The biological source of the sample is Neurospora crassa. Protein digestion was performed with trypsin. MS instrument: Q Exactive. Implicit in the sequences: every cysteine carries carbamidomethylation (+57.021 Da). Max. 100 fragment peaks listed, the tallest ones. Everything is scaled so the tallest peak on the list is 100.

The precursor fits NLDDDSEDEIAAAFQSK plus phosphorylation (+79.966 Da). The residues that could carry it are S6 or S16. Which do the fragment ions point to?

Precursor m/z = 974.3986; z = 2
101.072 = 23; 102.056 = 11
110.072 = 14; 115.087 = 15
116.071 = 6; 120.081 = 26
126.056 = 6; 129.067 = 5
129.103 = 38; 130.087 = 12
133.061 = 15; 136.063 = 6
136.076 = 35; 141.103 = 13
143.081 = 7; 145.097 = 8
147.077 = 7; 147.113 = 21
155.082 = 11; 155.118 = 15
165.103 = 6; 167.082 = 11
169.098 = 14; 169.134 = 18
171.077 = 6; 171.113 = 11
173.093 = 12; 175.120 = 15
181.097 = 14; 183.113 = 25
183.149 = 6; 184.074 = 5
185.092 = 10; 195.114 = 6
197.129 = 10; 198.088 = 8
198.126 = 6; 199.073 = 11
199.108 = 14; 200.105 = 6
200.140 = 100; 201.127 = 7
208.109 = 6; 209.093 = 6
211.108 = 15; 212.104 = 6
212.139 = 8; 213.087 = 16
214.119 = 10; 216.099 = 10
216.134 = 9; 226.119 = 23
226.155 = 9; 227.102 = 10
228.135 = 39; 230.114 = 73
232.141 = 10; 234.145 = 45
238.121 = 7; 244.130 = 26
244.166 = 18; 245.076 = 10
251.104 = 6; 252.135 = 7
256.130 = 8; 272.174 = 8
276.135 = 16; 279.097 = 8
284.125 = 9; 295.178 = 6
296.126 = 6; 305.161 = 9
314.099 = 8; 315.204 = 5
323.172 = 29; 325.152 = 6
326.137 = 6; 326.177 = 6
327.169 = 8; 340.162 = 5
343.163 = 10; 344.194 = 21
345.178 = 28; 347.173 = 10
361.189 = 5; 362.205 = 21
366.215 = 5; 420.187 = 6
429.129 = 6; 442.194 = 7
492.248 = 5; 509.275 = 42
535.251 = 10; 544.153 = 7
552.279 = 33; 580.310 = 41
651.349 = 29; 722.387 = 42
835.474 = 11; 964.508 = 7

The modification is located at S6, i.e. NLDDDS(+79.97)EDEIAAAFQSK. Take y2+ at 234.145, y4+ at 509.275 and y7+ at 722.387: this evidence fits S6 and not S16.

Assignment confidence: 0.99
Peaks accounted for:
101.072 imm. Q
102.056 imm. E
120.081 imm. F
129.103 y1-H2O+
130.087 y1-NH3+
147.113 y1+
200.140 a2+
211.108 b2-NH3+
214.119 int(AAA)
216.134 y2-H2O+
228.135 b2+
234.145 y2+
325.152 b3-H2O+
326.137 b3-NH3+
343.163 b3+
344.194 y3-H2O+
345.178 y3-NH3+
347.173 int(AFQ)
361.189 int(AAAF)
362.205 y3+
492.248 y4-NH3+
509.275 y4+
580.310 y5+
651.349 y6+
722.387 y7+
835.474 y8+
964.508 y9+